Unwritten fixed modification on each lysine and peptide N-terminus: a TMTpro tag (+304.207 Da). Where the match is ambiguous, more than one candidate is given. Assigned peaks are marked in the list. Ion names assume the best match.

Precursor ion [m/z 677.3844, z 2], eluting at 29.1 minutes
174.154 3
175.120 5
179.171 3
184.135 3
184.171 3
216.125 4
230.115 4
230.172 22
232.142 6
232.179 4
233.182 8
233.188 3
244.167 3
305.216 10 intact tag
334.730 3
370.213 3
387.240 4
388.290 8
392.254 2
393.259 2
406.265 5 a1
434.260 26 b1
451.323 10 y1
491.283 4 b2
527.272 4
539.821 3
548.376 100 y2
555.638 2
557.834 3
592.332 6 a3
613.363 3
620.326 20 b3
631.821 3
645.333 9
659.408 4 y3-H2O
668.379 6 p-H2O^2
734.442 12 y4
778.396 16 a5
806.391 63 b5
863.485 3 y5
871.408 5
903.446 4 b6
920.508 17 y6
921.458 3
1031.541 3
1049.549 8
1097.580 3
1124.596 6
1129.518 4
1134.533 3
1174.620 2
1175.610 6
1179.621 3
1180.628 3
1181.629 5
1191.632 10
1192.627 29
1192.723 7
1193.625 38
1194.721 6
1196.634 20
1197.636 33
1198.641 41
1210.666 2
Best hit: EGEGEPK (prob. 90%)
Molecular formula: C46[13C]14H98N10[15N]4O20
Calculated monoisotopic mass: 1352.7433 Da
Matched intensity: 46%
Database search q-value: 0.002
Protein: C-Jun-amino-terminal kinase-interacting protein 3 (Mapk8ip3, Q9ESN9)
Protein positions: 744-750
Species: Mus musculus
Order not shown by the fragments: G4-E5

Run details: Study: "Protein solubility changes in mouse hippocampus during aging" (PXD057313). Sample source (organism): Mus musculus. Sample details: run type: fraction series; material: hippocampus; fraction: 14. Proteins were cut into peptides with trypsin. Acquired on Orbitrap Exploris 480 with HCD.